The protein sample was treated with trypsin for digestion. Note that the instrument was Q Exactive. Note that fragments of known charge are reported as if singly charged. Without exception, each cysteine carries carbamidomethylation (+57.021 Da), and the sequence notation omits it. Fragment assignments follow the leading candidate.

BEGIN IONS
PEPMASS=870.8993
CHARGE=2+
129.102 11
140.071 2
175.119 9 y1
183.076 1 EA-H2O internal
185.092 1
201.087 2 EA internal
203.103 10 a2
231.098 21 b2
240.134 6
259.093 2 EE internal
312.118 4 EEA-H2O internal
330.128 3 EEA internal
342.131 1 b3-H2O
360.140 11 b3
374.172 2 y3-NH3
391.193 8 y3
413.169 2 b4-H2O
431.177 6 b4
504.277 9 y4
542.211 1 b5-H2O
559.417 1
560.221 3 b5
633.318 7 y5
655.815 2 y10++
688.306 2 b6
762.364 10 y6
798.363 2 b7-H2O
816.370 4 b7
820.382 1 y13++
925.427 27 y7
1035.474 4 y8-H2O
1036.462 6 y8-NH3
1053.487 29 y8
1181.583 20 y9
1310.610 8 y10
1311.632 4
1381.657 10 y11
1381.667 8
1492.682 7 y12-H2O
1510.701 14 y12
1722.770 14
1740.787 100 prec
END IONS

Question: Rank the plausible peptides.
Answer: TEEAEKQYEEISER [99%]